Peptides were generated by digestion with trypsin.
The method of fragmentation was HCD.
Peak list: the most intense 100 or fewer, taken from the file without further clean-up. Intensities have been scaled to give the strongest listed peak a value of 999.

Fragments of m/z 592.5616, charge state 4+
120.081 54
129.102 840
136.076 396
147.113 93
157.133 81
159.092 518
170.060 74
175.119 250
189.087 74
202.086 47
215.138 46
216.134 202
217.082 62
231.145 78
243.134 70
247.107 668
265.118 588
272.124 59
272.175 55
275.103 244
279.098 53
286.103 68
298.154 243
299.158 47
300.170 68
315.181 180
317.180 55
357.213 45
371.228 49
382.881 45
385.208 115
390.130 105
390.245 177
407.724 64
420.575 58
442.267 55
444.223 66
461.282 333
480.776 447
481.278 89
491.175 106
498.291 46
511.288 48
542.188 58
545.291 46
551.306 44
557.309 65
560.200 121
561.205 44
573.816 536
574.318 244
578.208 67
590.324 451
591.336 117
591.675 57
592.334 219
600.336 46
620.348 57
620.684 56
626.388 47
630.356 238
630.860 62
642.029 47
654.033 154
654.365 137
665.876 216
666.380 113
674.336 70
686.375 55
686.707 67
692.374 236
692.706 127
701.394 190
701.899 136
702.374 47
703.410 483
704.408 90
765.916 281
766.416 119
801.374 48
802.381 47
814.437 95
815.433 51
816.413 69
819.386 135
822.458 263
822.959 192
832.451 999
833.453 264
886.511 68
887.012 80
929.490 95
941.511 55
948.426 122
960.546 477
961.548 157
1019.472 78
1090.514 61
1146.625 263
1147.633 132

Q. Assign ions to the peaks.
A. 175.119 y1+ +R, 390.245 y3+ +SK, 461.282 y4+ +A, 231.145 y4++, 590.324 y5+ +E, 703.410 y6+ +I, 832.451 y7+ +E, 960.546 y8+ +K, 480.776 y8++, 1146.625 y9+ +W, 573.816 y9++, 382.881 y9+++, 630.356 y10++ +I, 420.575 y10+++, 665.876 y11++ +A, 701.394 y12++ +A, 765.916 y13++ +E, 822.458 y14++ +I, 886.511 y15++ +K, 620.348 y16+++ +S, 654.033 y17+++ +T, 692.374 y18+++ +D, 814.437 y7-H2O+, 407.724 y7-H2O++, 275.103 b2-H2O+, 390.130 b3-H2O+, 491.175 b4-H2O+, 578.208 b5-H2O+, 819.386 b7-H2O+, 948.426 b8-H2O+, 1019.472 b9-H2O+, 265.118 a2+, 189.087 int(TS), 215.138 int(IE-CO), 216.134 int(SK), 217.082 int(DT), 243.134 int(IE), 272.124 int(EAA), 272.175 int(IW-CO), 279.098 int(YD), 300.170 int(IW), 315.181 int(WK), 317.180 int(TSK), 371.228 int(KIE), 385.208 int(IEAA), 442.267 int(KIEA), 444.223 int(WKE), 557.309 int(IWKE), 136.076 imm. Y, 159.092 imm. W, 481.278 y8++ isotope, 574.318 y9++ isotope, 620.684 y16+++ isotope, 630.860 y10++ isotope, 654.365 y17+++ isotope, 666.380 y11++ isotope, 692.706 y18+++ isotope, 701.899 y12++ isotope, 704.408 y6+ isotope, 766.416 y13++ isotope, 822.959 y14++ isotope, 833.453 y7+ isotope, 887.012 y15++ isotope, 961.548 y8+ isotope, 1147.633 y9+ isotope

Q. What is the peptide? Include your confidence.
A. EYDTSKIEAAIWKEIEASKR, 0.99

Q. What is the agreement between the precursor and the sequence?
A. The computed m/z is 592.5602; the error is therefore +2.3 ppm.

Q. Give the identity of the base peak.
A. mz=832.451; ion=y7+; description=the last 7 residues (EIEASKR), charge 1+

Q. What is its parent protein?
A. Large ribosomal subunit protein bL19m (MRPL19, P49406), residues 272 to 291.